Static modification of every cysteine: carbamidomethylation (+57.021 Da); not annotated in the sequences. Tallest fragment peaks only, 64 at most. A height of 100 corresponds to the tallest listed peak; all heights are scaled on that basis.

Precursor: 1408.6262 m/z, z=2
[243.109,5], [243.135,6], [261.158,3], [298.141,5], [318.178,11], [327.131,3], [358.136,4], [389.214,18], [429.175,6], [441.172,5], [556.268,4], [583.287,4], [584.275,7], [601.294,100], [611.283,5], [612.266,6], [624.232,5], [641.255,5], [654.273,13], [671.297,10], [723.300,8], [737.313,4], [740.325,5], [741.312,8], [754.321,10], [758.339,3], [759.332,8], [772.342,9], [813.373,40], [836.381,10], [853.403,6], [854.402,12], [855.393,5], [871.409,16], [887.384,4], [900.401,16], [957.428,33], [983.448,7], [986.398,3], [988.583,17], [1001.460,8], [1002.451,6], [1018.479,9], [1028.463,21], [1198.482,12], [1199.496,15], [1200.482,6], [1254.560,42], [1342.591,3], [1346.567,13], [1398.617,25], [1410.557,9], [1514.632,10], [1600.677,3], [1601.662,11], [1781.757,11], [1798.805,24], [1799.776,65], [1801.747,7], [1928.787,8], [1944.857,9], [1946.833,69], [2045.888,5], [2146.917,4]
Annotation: 243.11 is internal-NQ, 243.14 is b(2), 261.16 is y(2), 298.14 is internal-PEA, 318.18 is y(3), 358.14 is internal-NQD, 389.21 is y(4), 429.18 is internal-ANQD, 556.27 is b(5), 583.29 is y(6)-H2O, 584.28 is y(6)-NH3, 601.29 is y(6), 654.27 is b(6)-NH3, 671.30 is b(6), 772.34 is b(7), 813.37 is y(8), 853.40 is b(8)-H2O, 854.40 is b(8)-NH3, 871.41 is b(8), 900.40 is y(9), 957.43 is y(10), 1001.46 is b(9)-NH3, 1018.48 is b(9), 1028.46 is y(11), 1254.56 is y(13), 1398.62 is y(15), 1600.68 is y(17), 1781.76 is y(19)-NH3, 1798.81 is y(19), 1928.79 is y(20)-NH3
Match: IEANQDTVFPTSDGSPEAGSPDPDAGNK, 99%
Modifications: none
Calculated mass: 2815.2420 Da
Backbone bonds with an ion: 17 of 27
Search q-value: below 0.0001
Protein: Peptidase A1 domain-containing protein (SMACR_07843, A0A8S8ZLD4)
Protein positions: 446-473
Order not fixed by the main ion series: I1-E2, A3-Q5, P10-T11, S12-D13, G14-S15, P16-E17, P21-D22, P23-D24, N27-K28

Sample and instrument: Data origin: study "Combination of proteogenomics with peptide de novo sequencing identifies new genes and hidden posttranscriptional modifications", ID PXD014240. The sample comes from Sordaria macrospora. The proteins were cleaved with trypsin.